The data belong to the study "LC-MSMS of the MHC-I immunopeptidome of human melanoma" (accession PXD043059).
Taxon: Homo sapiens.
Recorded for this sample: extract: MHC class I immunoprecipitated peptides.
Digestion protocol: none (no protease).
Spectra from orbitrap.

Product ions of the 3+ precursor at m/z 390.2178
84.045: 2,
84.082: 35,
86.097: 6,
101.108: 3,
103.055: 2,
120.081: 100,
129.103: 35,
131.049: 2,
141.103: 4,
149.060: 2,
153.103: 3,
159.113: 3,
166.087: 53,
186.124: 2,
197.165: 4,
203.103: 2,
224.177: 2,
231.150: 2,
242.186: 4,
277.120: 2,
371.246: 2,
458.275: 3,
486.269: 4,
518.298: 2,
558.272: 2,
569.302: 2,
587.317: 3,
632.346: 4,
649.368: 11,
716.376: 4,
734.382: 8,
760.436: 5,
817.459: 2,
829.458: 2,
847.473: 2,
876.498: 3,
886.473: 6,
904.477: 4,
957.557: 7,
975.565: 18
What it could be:
* KLFEGGKGSVF: 99%
Mods: none; Chemical formula: C55H85N13O15; Theoretical neutral mass: 1167.6288 Da; Mass error: +2.4 ppm; Share of listed intensity explained: 63%; Bond coverage: 6 of 10; Protein: Rap1 GTPase-GDP dissociation stimulator 1 (RAP1GDS1, P52306); Position in protein: 308-318; Species: Homo sapiens; Observed mass: 1167.632 Da
Peak assignments:
  84.045 immonium E-H2O
  84.082 immonium K-NH3
  86.097 immonium L/I
  101.108 a1
  120.081 immonium F
  166.087 y1
  186.124 b3-H2O²⁺
  224.177 b2-H2O
  242.186 b2
  277.120 internal FE
  371.246 b3-H2O
  518.298 b4
  632.346 b6
  760.436 b7
  817.459 b8
  886.473 b9-H2O